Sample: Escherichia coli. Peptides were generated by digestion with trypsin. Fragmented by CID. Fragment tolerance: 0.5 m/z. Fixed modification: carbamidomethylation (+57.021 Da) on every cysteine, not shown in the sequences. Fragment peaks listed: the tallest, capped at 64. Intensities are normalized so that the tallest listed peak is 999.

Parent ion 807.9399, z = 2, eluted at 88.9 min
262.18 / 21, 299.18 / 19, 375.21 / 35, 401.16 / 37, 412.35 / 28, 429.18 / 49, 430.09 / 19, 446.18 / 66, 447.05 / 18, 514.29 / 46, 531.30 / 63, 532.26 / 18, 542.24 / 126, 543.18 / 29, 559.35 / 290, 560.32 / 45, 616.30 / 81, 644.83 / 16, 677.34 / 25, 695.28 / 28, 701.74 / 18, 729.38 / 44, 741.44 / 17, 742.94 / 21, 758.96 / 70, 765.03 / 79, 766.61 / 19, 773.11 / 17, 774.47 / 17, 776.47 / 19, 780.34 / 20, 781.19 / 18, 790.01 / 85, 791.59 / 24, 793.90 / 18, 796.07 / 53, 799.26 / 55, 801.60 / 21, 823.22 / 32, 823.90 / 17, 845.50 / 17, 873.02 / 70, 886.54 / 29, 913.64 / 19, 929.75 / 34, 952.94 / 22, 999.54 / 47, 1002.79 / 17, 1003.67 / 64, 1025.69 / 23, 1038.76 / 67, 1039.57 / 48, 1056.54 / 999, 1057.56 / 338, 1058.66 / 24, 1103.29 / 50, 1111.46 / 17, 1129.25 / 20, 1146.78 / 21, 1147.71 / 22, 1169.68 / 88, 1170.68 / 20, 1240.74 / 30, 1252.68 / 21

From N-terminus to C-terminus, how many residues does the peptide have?
Residue count: 15.

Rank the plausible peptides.
FNLAIPTELPGVDTK (99%)

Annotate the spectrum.
616.30: y6+ | 1056.54: y10+ | 1169.68: y11+ +I | 1240.74: y12+ +A | 677.34: y13++ +L | 262.18: b2+ +FN | 375.21: b3+ +L | 446.18: b4+ +A | 559.35: b5+ +I | 886.54: b8+ +PTE | 999.54: b9+ +L | 1252.68: b12+ +PGV | 429.18: b4-NH3+ | 542.24: b5-NH3+ | 531.30: a5+ | 430.09: b4-NH3+ iso1 | 447.05: b4+ iso1 | 543.18: b5-NH3+ iso1 | 560.32: b5+ iso1 | 1057.56: y10+ iso1 | 1170.68: y11+ iso1

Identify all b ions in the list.
b2, b3, b4, b5, b8, b9 and b12.

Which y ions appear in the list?
y6, y10, y11, y12 and y13.